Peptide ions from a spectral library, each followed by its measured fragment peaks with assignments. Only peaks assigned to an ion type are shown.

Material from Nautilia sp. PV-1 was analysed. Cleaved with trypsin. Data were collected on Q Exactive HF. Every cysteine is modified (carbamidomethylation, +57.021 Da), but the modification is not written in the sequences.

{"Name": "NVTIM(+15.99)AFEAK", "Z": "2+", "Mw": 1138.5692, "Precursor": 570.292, "m_z": [102.055, 120.081, 129.102, 147.112, 186.124, 187.144, 197.128, 201.123, 214.118, 215.139, 218.150, 297.155, 315.165, 347.192, 433.211, 494.260, 565.295, 648.333, 712.333, 761.418, 825.417, 862.466, 926.464], "rel_int": [231, 2230, 1458, 949, 10000, 1355, 357, 341, 1798, 299, 704, 877, 423, 332, 357, 864, 1262, 1414, 1713, 493, 931, 3083, 2913], "ann": ["E immonium", "F immonium", "y1-H2O", "y1", "a2", "internal TI-CO", "internal TI-H2O", "y2-NH3", "b2", "internal TI", "y2", "b3-H2O", "b3", "y3", "internal TIM(+15.99)A", "y4", "y5", "y6-CH4SO", "y6", "y7-CH4SO", "y7", "y8-CH4SO", "y8"]}
Confidence in the match: confident